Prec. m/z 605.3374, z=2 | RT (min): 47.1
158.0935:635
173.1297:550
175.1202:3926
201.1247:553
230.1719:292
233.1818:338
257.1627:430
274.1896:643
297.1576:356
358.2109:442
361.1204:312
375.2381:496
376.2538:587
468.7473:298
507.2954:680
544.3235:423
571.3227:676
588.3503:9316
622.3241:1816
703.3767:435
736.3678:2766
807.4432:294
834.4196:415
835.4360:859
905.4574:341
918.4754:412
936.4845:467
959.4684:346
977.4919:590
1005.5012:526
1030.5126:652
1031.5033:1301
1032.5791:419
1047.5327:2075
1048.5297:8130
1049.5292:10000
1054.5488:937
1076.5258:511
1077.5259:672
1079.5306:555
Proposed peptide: (tmtpro)-AMDNVTVR - confident, 99%
Modified residues: a TMTpro tag on the N-terminus
Chemical formula: C44[13C]7H89N13[15N]2O16S
Monoisotopic mass: 1208.6508 Da
Matched intensity: 48%
Bond coverage: 7 of 7
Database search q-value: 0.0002
Precursor neutral mass: 1208.660 Da
Interpreted peaks: 175.1202 is y1 +R | 274.1896 is y2 +V | 375.2381 is y3 +T | 588.3503 is y5 +NV | 703.3767 is y6 +D | 834.4196 is y7 +M | 376.2538 is b1 +(tmtpro)-A | 507.2954 is b2 +M | 622.3241 is b3 +D | 736.3678 is b4 +N | 835.4360 is b5 +V | 936.4845 is b6 +T | 158.0935 is y1-NH3 | 257.1627 is y2-NH3 | 358.2109 is y3-NH3 | 571.3227 is y5-NH3 | 918.4754 is b6-H2O | 807.4432 is a5 | 173.1297 is int(VT-CO) | 201.1247 is int(VT) | 361.1204 is int(MDN)

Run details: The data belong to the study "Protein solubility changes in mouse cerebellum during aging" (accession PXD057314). The biological material was derived from Mus musculus. Experimental condition: run type: fraction series; material: cerebellum; fraction: 54. The proteins were cleaved with trypsin. Spectra were acquired by HCD fragmentation; the instrument was Orbitrap Exploris 480.